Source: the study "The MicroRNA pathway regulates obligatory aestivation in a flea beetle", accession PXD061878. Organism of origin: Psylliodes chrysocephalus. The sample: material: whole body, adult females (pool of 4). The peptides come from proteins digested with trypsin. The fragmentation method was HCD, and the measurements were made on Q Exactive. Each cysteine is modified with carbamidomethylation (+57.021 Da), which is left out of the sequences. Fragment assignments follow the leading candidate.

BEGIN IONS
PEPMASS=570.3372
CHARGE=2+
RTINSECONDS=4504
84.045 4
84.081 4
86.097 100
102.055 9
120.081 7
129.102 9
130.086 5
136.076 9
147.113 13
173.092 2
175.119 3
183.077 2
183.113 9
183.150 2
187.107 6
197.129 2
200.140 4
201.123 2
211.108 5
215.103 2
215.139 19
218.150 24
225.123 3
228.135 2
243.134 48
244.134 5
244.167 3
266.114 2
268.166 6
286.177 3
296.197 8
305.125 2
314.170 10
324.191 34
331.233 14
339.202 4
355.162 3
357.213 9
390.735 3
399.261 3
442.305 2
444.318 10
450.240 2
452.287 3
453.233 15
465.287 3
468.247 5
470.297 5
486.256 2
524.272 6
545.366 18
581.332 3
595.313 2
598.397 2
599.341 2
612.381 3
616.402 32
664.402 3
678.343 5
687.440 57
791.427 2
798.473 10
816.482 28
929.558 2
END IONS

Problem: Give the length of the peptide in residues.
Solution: Peptide length = 11 residues.

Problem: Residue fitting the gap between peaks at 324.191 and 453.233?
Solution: Spacing 129.042 -> glutamate (E), residue mass 129.043.

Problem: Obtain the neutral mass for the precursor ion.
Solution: The expression (m/z − 1.00728) × 2 evaluates to 1138.660 Da.

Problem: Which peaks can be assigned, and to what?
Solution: 84.045: a1 | 84.081: K-NH3 immonium | 86.097: L/I immonium | 102.055: E immonium | 129.102: y1-H2O | 130.086: y1-NH3 | 147.113: y1 | 173.092: int. AT | 183.113: a2 | 197.129: int. TL-H2O | 200.140: y2-H2O | 201.123: y2-NH3 | 211.108: b2 | 215.139: int. TL | 218.150: y2 | 225.123: int. LE-H2O | 243.134: int. LE | 268.166: int. ATL-H2O | 286.177: int. ATL | 296.197: a3 | 314.170: int. LEA | 324.191: b3 | 331.233: y3 | 357.213: int. AATL | 399.261: int. ATLI | 444.318: y4 | 453.233: b4 | 465.287: y9++ | 524.272: b5 | 545.366: y5 | 595.313: b6 | 598.397: y6-H2O | 616.402: y6 | 678.343: b7-H2O | 687.440: y7 | 791.427: b8-H2O | 798.473: y8-H2O | 816.482: y8 | 929.558: y9

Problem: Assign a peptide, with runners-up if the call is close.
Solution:
  [-17.0265]-QVLEAATLIAK (0.99)

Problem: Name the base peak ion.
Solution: The ion observed at m/z 86.097 is L/I immonium. It represents the immonium ion of leucine or isoleucine.

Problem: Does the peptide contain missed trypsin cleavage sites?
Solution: No site was missed.